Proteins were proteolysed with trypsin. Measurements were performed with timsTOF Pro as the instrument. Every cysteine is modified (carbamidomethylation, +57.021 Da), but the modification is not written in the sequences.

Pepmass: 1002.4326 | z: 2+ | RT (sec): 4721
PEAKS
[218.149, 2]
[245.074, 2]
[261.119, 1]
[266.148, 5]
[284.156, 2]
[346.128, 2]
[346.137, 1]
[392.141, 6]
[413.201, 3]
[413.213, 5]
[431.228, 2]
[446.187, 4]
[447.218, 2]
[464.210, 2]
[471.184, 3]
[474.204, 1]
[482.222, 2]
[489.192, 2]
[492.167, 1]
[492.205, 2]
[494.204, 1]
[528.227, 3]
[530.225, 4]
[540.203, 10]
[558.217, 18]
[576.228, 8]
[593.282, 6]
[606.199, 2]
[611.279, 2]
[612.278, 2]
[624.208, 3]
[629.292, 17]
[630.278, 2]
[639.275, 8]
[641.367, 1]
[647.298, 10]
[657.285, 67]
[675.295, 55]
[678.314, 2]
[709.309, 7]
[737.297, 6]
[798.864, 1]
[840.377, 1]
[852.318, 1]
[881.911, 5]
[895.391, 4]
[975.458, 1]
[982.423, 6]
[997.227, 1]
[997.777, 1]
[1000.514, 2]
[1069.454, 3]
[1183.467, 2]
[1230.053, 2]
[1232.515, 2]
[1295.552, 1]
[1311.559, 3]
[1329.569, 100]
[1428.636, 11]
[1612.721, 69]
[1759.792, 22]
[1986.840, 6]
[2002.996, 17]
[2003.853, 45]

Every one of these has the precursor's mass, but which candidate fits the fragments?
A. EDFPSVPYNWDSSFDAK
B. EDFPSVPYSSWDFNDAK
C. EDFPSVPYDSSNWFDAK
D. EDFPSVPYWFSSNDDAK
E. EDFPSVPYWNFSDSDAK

EDFPSVPYSSWDFNDAK, candidate B. b and y ions matched to peaks: 12 for A, 17 for B, 12 for C, 12 for D and 12 for E.

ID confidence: near certain, 99%
Ion assignments: 218.149 y2 +AK, 447.218 y4 +ND, 709.309 y6 +DF, 895.391 y7 +W, 982.423 y8 +S, 1069.454 y9 +S, 1232.515 y10 +Y, 1329.569 y11 +P, 1428.636 y12 +V, 1612.721 y14 +PS, 1759.792 y15 +F, 245.074 b2 +ED, 392.141 b3 +F, 489.192 b4 +P, 576.228 b5 +S, 675.295 b6 +V, 1295.552 b11, 1311.559 y11-H2O, 471.184 b4-H2O, 558.217 b5-H2O, 657.285 b6-H2O, 647.298 a6, 2003.853 prec, 431.228 internal-FPSV, 492.167 internal-DFND